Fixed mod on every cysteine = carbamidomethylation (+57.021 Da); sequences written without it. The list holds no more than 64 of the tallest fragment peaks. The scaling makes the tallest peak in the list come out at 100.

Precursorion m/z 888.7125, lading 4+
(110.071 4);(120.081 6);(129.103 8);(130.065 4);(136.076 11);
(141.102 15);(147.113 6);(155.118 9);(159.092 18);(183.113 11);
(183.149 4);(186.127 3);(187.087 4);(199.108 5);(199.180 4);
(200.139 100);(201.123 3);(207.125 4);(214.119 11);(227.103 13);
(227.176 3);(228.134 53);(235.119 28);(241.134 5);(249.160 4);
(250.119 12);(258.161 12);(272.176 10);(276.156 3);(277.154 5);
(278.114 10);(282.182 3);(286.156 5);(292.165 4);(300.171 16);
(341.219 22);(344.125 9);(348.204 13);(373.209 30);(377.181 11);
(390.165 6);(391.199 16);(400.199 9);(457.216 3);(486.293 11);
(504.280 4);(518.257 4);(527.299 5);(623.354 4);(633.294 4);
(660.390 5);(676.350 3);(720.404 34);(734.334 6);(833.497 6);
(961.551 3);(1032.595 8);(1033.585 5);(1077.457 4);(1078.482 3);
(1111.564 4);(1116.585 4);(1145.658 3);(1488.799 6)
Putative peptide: NIIWVNYLLSNPEYKDTPMDIAQLPHLPEK (99%)
PTMs: none; Chemical formula: C164H251N39O47S; Calculated mass: 3550.8170 Da; Error: +1.1 ppm; Neutral mass: 3550.821 Da; Stretches of unproven order: N1-I2, V5-N11, P12-T17, P18-I21
Peak labels:
(110.071 4) Imm-H;(120.081 6) none;(129.103 8) y1-H2O;(130.065 4) none;(136.076 11) Imm-Y;
(141.102 15) none;(147.113 6) y1;(155.118 9) none;(159.092 18) Imm-W;(183.113 11) internal LS-H2O;
(183.149 4) none;(186.127 3) none;(187.087 4) none;(199.108 5) internal TP;(199.180 4) internal II-CO;
(200.139 100) a2;(201.123 3) internal LS;(207.125 4) internal PH-CO;(214.119 11) internal VN;(227.103 13) internal PE;
(227.176 3) internal II;(228.134 53) b2;(235.119 28) internal PH;(241.134 5) none;(249.160 4) internal YL-CO;
(250.119 12) internal NY-CO;(258.161 12) internal WV-CO;(272.176 10) internal IW-CO;(276.156 3) y2;(277.154 5) internal YL;
(278.114 10) internal NY;(282.182 3) none;(286.156 5) internal WV;(292.165 4) internal YK;(300.171 16) internal IW;
(341.219 22) b3;(344.125 9) internal PMD;(348.204 13) internal LPH;(373.209 30) y3;(377.181 11) internal VNY;
(390.165 6) internal PEY;(391.199 16) internal NYL;(400.199 9) internal WVN;(457.216 3) internal PMDI;(486.293 11) y4;
(504.280 4) internal NYLL;(518.257 4) none;(527.299 5) b4;(623.354 4) y5;(633.294 4) internal PEYKD;
(660.390 5) none;(676.350 3) none;(720.404 34) y6;(734.334 6) internal PEYKDT;(833.497 6) y7;
(961.551 3) y8;(1032.595 8) y9;(1033.585 5) none;(1077.457 4) none;(1078.482 3) none;
(1111.564 4) y19^2;(1116.585 4) none;(1145.658 3) none;(1488.799 6) y13

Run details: MS2 fragmentation method: HCD. The peptides are synthetic standards.